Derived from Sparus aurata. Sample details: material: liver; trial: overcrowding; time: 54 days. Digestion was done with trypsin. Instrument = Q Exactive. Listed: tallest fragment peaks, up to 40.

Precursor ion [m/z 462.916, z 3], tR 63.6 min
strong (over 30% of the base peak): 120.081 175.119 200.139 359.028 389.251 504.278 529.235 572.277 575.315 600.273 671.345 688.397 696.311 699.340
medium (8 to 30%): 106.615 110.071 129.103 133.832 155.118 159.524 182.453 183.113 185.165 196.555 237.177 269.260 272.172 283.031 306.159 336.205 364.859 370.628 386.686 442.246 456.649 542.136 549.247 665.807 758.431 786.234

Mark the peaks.
175.12  y1 +R
389.25  y3 +TL
504.28  y4 +D
575.32  y5 +A
688.40  y6 +L
529.24  b5
600.27  b6 +A
699.34  b7 +V
572.28  a6
671.35  a7

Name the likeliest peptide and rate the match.
REDAGAVLADTLR (99%)

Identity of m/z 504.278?
It is y4 at m/z 504.278: the last 4 residues (DTLR), charge 1+.